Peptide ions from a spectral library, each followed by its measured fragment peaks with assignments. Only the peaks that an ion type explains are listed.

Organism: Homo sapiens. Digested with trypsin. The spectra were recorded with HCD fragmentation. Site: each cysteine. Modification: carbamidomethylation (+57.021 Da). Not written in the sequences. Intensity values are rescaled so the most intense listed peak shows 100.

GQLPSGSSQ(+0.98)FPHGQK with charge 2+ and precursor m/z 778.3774
110.071;14 Imm-H, 129.102;25 y1-H2O, 130.087;6 y1-NH3, 147.112;12 y1, 157.097;7 int PS-CO, 169.061;23 b2-NH3, 185.092;8 int PS, 186.087;100 b2, 299.171;12 b3, 332.193;12 y3,
566.304;38 y5, 580.771;6 y11++, 620.290;9 y12-H2O++, 629.297;46 y12++, 685.832;9 y13++, 713.365;11 y6, 929.443;6 y8, 1016.488;5 y9, 1073.506;11 y10, 1160.529;17 y11,
1239.569;5 y12-H2O, 1257.584;53 y12
Certainty: confident

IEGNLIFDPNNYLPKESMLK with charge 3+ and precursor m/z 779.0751
120.081;33 Imm-F, 129.103;16 y1-H2O, 130.087;11 y1-NH3, 136.076;17 Imm-Y, 147.113;17 y1, 172.072;15 int GN, 212.104;10 int PN, 215.140;47 a2, 243.135;42 b2, 260.198;9 y2,
283.105;9 int EGN-H2O, 285.157;31 int GNL, 300.156;9 b3, 301.115;16 int EGN, 326.148;8 int PNN, 386.206;11 a4, 398.241;8 int GNLI, 414.200;30 b4, 478.271;10 y4, 489.211;8 int PNNY,
499.289;13 a5, 510.258;12 b5-NH3, 527.285;17 b5, 686.354;13 int PKESML, 708.867;16 y12-NH3++, 717.379;100 y12++, 774.893;24 y13++, 832.463;61 y7, 848.428;37 y14++, 904.970;20 y15++,
945.547;21 y8, 1108.614;11 y9, 1222.655;8 y10, 1433.752;30 y12, 1548.777;9 y13, 1695.850;11 y14
Certainty: confident